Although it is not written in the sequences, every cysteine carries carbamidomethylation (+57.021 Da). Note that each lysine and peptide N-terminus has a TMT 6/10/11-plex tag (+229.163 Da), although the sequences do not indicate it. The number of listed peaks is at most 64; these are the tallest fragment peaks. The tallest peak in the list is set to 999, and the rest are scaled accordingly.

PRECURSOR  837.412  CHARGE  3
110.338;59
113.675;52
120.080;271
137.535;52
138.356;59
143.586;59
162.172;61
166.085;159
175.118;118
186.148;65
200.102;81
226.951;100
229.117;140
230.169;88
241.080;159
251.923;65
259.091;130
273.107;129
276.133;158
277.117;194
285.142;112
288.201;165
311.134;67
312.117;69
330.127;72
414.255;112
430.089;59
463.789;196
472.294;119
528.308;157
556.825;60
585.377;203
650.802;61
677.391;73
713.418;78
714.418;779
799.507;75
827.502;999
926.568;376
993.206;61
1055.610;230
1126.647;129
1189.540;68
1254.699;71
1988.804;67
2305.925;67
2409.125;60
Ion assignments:
ion	m/z
b_5	827.502
b_4	714.418
b_6	926.568
immonium F	120.080
b_7	1055.610
b_3	585.377
y_2-NH3	277.117
y_1	166.085
internal EE-H2O	241.080
y_2-H2O	276.133
internal VE	229.117
internal EE	259.091
b_8	1126.647
b_2	472.294
cleaved tag	230.169
internal AQ	200.102
a_5	799.507
internal EEA	330.127
b_9	1254.699
internal EEA-H2O	312.117
Proposed sequence: IELELVEAQVEEAFEEEQF, 99%
Modifications: only the fixed ones | Molecular formula: C110[13C]4H173N22[15N]O40 | Theoretical neutral mass: 2509.2315 Da | Intensity explained: 66% | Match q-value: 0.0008 | Measured neutral mass: 2509.214 Da | Residues the ladder does not order: I1-E2, V10-Q18

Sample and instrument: Proteolytic enzyme: trypsin. Which fragmentation method? HCD.